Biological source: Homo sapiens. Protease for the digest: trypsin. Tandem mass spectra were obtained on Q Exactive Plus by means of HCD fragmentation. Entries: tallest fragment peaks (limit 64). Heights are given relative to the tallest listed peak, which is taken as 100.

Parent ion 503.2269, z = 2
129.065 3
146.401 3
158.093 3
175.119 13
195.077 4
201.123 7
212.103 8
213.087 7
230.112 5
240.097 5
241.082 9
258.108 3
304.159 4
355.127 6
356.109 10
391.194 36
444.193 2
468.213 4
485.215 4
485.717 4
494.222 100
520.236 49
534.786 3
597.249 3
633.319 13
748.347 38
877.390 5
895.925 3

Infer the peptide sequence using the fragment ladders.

Precursor neutral mass is 1004.439 Da (m/z 503.2269, charge state 2+).

Reading the y ions from the C-terminus, with water plus a proton (19.018) as the start:
y1 175.119: +156.101 = R
y2 304.159: +129.040 = E
y3 391.194: +87.035 = S
y4 520.236: +129.042 = E
y5 633.319: +113.083 = L/I
y6 748.347: +115.028 = D
y7 877.390: +129.043 = E
Whole peptide (MH+) minus the last y ion: 128.06 = Q

matched_peptide = QEDLESER; calculated_mass = 1004.441 Da. The masses do not tell L from I, so that choice is not read from the ladders.

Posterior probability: 99%
Interpreted peaks:
158.093 y1-NH3+
175.119 y1+
230.112 a2+
240.097 b2-H2O+
241.082 b2-NH3+
258.108 b2+
304.159 y2+
355.127 b3-H2O+
356.109 b3-NH3+
391.194 y3+
468.213 b4-H2O+
494.222 p-H2O++
520.236 y4+
597.249 b5-H2O+
633.319 y5+
748.347 y6+
877.390 y7+